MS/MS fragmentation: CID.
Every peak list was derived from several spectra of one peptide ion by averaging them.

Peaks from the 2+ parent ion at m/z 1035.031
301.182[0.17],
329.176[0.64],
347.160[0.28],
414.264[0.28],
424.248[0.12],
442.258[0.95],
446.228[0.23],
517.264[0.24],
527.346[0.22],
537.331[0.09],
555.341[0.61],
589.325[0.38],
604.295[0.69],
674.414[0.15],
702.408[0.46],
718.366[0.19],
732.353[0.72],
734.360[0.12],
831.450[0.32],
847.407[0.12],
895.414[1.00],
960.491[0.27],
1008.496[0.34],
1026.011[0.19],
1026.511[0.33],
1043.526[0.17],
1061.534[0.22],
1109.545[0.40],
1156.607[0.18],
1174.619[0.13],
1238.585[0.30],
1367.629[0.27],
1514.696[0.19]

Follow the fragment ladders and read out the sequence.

Precursor (2+) at m/z 1035.031: neutral mass 2068.047 Da.

Stepping through the y ions from the C-terminus, beginning from water plus a proton (19.018):
y 347.160: +328.142 = a gap that this step does not resolve
y 446.228: +99.068 = V
y 517.264: +71.036 = A
y 604.295: +87.031 = S
y 732.353: +128.058 = Q
y 895.414: +163.061 = Y
y 1008.496: +113.082 = L/I
y 1109.545: +101.049 = T
y 1238.585: +129.040 = E
y 1367.629: +129.044 = E
y 1514.696: +147.067 = F
Spacing between the final y ion and MH+: 554.36 = a gap that this step does not resolve

Series: b; read from: N-terminus; start: a proton (1.007):
b 329.176: +328.169 = a gap that this step does not resolve
b 442.258: +113.082 = L/I
b 555.341: +113.083 = L/I
b 702.408: +147.067 = F
b 831.450: +129.042 = E
b 960.491: +129.041 = E
b 1061.534: +101.043 = T
b 1174.619: +113.085 = L/I

Partial sequence: <gap 328.169>LLFEETLYQSAV<gap 328.142>. Any L could be I.

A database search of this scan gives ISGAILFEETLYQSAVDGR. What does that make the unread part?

328.169 Da is ISGA, whose residues add up to 328.175.
328.142 Da is DGR, whose residues add up to 328.150.
Peptide mass: 2068.048 Da (calculated).

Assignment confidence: high
Assignments:
  895.414 y8
  442.258 b5
  732.353 y7
  604.295 y6
  329.176 b4
  555.341 b6
  702.408 b7
  1109.545 y10
  1008.496 y9
  1026.511 p-NH3²⁺
  831.450 b8
  1238.585 y11
  414.264 a5
  347.160 y3
  1367.629 y12
  960.491 b9
  517.264 y5
  446.228 y4
  1061.534 b10
  527.346 a6
  1026.011 p-H2O²⁺
  1514.696 y13
  1156.607 b11-H2O
  1043.526 b10-H2O
  301.182 a4
  674.414 a7
  1174.619 b11
  424.248 b5-H2O
  537.331 b6-H2O